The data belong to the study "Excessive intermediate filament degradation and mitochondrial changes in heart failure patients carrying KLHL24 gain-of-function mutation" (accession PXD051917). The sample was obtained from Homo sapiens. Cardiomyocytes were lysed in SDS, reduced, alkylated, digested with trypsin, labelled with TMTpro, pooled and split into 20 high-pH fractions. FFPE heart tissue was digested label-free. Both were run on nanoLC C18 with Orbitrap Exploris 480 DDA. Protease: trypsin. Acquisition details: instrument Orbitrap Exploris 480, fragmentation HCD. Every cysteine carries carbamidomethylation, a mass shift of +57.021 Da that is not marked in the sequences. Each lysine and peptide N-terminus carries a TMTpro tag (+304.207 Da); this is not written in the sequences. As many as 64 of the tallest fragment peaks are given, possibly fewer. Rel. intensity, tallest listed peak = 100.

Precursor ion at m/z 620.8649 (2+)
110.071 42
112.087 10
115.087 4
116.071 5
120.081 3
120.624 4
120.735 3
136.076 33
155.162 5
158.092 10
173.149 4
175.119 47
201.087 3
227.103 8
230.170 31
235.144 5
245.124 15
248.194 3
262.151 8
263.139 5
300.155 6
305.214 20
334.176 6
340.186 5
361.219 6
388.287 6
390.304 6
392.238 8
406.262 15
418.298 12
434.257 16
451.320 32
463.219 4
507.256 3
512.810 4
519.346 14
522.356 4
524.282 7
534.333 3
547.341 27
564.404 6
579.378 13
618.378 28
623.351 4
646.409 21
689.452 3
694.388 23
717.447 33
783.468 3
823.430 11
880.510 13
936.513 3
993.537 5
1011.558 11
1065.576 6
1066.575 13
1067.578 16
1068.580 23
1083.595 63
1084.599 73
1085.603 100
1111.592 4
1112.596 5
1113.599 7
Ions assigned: 175.119 is y1, 262.151 is y2, 361.219 is y3, 524.282 is y4, 623.351 is y5, 694.388 is y6, 823.430 is y7, 418.298 is b1, 547.341 is b2, 618.378 is b3, 717.447 is b4, 880.510 is b5, 158.092 is y1-NH3, 245.124 is y2-NH3, 507.256 is y4-NH3, 390.304 is a1, 519.346 is a2, 689.452 is a4, 300.155 is int. EAV, 334.176 is int. AVY, 463.219 is int. EAVY, 112.087 is Imm-R-NH3, 136.076 is Imm-Y, 305.214 is tag ion
Top hit: IEAVYVSR, 99%
PTMs: only the fixed ones | Elemental formula: C50[13C]7H94N12[15N]2O16 | Error: +0.4 ppm | Intensity explained: 37% | Bond coverage: 7 of 7 | From protein: RNA-binding protein 15 (RBM15, Q96T37) | Protein's organism: Homo sapiens | Observed mass: 1239.715 Da | Order not shown by the fragments: none